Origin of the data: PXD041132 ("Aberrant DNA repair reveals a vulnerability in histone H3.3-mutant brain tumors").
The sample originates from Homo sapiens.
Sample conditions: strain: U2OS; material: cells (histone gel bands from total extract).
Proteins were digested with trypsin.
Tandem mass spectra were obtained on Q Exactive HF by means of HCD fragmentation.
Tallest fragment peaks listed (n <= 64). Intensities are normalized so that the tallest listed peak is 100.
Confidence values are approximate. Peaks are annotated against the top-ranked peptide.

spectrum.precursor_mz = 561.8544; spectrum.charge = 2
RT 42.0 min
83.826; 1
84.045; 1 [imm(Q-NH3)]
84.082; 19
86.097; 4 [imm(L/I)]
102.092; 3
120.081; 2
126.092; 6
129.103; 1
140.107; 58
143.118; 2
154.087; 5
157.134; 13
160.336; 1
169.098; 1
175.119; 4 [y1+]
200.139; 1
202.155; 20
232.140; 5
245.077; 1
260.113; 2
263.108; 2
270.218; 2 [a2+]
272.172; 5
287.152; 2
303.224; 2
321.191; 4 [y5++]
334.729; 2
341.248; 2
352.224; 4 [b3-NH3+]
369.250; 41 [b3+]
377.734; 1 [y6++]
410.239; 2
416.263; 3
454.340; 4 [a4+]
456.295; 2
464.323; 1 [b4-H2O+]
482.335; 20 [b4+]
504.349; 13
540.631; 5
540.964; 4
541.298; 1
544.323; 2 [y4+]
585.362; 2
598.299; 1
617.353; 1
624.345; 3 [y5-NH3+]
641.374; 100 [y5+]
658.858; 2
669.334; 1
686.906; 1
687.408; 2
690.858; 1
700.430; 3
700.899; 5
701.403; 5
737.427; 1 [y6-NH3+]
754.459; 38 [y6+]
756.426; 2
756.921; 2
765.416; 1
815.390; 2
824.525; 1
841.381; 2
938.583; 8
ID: IK(+56.03)AIPIQQR
Conf.: 70%
Other possibilities: IAK(+56.03)IPIQQR, 20%
Two adjacent residues could be the other way round.